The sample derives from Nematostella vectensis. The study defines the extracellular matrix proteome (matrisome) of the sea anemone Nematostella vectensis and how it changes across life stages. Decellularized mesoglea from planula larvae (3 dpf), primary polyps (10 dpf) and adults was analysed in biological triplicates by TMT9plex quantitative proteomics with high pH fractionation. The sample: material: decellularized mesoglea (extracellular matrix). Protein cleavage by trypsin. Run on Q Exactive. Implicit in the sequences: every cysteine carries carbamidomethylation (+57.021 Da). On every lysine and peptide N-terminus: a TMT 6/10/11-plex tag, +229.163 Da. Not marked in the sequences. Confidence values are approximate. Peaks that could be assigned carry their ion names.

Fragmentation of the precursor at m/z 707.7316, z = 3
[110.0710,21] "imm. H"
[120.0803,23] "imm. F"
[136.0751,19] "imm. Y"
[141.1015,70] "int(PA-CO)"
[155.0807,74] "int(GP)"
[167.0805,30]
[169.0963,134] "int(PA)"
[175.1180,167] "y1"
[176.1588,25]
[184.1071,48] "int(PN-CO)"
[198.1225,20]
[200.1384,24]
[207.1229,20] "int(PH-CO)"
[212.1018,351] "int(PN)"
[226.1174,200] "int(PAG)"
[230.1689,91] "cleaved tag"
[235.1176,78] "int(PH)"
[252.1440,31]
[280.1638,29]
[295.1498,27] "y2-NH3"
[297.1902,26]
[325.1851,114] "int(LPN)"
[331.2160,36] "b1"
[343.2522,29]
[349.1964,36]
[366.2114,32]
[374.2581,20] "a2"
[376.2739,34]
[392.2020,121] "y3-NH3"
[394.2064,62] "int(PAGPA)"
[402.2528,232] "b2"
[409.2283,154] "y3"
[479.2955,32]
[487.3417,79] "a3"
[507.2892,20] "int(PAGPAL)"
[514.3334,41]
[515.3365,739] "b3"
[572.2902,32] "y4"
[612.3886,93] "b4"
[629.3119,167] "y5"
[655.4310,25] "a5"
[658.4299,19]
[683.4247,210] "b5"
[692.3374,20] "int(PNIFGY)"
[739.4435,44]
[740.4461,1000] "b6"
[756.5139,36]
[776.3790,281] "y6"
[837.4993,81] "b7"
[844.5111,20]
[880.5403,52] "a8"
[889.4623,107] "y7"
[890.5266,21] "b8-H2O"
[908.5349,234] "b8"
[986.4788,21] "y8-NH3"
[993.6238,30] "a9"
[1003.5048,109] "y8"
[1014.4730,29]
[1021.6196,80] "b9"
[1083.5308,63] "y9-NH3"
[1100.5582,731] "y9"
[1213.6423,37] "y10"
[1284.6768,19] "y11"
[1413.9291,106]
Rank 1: TAIPAGPALPNIFGYPHR 99%
Modified residues: only the fixed ones; Chemical formula: C97[13C]4H154N25[15N]O24; Calculated mass: 2120.1734 Da; Precursor mass error: -0.2 ppm; Intensity explained: 91%; Backbone bonds with an ion: 16 of 17; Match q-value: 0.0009; Protein match: Coatomer subunit alpha (NEMVEDRAFT_v1g187173, A7S9A4); Location: 968-985; Organism: Nematostella vectensis; Precursor neutral mass: 2120.173 Da